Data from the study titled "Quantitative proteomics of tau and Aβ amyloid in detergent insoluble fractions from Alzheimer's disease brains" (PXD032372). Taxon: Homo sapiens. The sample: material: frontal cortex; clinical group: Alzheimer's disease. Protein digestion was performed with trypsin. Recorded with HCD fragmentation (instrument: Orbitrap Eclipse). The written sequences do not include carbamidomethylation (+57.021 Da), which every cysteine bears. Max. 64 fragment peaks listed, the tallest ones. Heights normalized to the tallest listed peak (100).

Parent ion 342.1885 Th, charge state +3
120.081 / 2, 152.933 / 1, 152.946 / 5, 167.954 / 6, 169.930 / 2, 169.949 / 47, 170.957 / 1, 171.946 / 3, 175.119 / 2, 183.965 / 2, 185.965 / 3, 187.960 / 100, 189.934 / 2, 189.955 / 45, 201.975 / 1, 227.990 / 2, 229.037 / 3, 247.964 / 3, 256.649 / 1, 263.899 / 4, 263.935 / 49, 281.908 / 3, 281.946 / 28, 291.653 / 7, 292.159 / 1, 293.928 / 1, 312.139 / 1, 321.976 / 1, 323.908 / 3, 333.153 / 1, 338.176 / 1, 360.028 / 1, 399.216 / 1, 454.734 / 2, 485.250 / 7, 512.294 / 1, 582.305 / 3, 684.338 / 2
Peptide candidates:
#1 VQIGDHSLR 90%
Elemental formula: C43H73N15O14
Calculated mass: 1023.5461 Da
Source protein: Microtubule cross-linking factor 1 (MTCL1, Q9Y4B5)
Protein positions: 1111-1119
Organism: Homo sapiens
Neutral mass: 1023.544 Da
Order taken from the database: V1-Q2, G4-D5, H6-L8
Identified fragments:
175.119 → y1+
512.294 → y4+
256.649 → y4++
684.338 → y6+
399.216 → y7++
454.734 → y8-NH3++